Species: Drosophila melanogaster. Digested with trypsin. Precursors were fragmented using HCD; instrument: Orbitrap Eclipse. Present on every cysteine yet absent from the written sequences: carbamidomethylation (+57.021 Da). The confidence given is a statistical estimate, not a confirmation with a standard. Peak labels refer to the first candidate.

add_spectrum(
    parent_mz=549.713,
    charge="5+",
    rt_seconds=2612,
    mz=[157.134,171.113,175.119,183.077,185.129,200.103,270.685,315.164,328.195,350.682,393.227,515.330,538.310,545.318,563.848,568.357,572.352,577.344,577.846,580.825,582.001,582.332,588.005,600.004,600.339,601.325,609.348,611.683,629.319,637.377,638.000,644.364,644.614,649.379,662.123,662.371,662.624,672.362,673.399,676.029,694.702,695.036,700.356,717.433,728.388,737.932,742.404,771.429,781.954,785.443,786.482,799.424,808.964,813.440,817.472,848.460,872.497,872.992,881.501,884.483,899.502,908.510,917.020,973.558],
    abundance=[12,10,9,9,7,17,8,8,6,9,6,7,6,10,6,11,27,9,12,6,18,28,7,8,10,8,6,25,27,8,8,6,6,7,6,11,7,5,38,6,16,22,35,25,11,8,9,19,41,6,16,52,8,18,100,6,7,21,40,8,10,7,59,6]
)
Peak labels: y1 at 175.119, y5 at 515.330, y6 at 572.352, y7 at 673.399, y8 at 786.482, y13²⁺ at 717.433, y14²⁺ at 781.954, y15²⁺ at 817.472, y15³⁺ at 545.318, y16²⁺ at 881.501, y16³⁺ at 588.005, y17²⁺ at 917.020, y17³⁺ at 611.683, y18²⁺ at 973.558, y18³⁺ at 649.379, b2 at 171.113, b6 at 568.357, b7 at 728.388, b8 at 799.424, y3-NH3 at 328.195, y15-NH3²⁺ at 808.964, y16-H2O²⁺ at 872.497, y16-NH3²⁺ at 872.992, y17-NH3²⁺ at 908.510, a8 at 771.429, int(AI-CO) at 157.134, int(AI) at 185.129, int(AQ) at 200.103
Candidate sequences: {"VAARGLCAIAQAESLRYKLTGGLAVR": "99%"}
Mods: only the fixed ones; Explained intensity: 61%; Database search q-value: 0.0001; Measured neutral mass: 2743.529 Da; Order not fixed by the main ion series: V1-A2, A3-L6, S14-K18, G22-V25